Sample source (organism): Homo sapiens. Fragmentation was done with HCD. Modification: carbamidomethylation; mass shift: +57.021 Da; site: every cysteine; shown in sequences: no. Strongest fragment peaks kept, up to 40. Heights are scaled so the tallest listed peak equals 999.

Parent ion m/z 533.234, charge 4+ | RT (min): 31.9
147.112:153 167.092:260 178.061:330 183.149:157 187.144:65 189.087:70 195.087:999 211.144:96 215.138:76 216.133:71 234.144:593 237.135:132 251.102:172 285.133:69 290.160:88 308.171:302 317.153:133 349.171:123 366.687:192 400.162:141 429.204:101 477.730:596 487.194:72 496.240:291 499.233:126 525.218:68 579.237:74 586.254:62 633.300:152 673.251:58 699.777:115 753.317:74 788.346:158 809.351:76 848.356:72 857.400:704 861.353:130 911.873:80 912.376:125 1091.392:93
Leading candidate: GHLTSEDGDHFSDVHFDSK [99%]
Mods: none
Elemental formula: C91H128N26O34
Calculated mass: 2128.9086 Da
Share of listed intensity explained: 61%
Bonds covered: 12 of 18
From protein: Histone-lysine N-methyltransferase, H3 lysine-36 specific (NSD1, Q96L73)
Location: 1095-1113
Species: Homo sapiens
Precursor neutral mass: 2128.907 Da
Explained peaks: 195.087 (b2) | 234.144 (y2) | 308.171 (b3) | 496.240 (y4) | 167.092 (a2) | 366.687 (y6^2) | 147.112 (y1) | 633.300 (y5) | 400.162 (internal DHF) | 317.153 (y5^2) | 237.135 (internal VH) | 861.353 (y15^2) | 912.376 (b9) | 349.171 (y3) | 699.777 (b13^2) | 290.160 (b3-18) | 911.873 (y16^2) | 215.138 (internal LT) | 753.317 (y13^2) | 487.194 (internal DHFS) | 216.133 (y2-18) | 189.087 (internal TS) | 285.133 (internal HF) | 525.218 (b10^2) | 187.144 (internal LT-28)